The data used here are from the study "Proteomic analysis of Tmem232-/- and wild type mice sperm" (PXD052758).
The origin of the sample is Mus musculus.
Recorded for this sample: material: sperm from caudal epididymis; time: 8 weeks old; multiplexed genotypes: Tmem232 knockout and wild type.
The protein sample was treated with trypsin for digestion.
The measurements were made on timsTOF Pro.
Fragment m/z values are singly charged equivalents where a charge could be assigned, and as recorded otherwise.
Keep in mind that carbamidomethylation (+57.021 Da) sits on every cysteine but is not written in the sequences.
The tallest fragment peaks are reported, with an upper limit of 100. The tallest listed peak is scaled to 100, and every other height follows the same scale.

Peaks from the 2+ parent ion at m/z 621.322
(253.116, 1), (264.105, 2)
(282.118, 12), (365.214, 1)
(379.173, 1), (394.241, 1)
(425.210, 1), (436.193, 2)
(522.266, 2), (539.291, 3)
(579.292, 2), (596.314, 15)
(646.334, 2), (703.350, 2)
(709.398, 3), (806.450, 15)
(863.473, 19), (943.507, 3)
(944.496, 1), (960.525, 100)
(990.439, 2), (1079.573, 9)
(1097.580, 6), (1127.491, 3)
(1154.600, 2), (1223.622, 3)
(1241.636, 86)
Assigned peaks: 436.193 y3 +CTR; 646.334 y5 +PL; 1097.580 y10; 1154.600 y11 +G; 596.314 b7; 806.450 b9 +PL; 1079.573 y10-18; 1241.636 precursor
ID: SGLSPGPPLCTR 0.90
Elemental formula: C52H88N16O17S; Intensity explained: 46%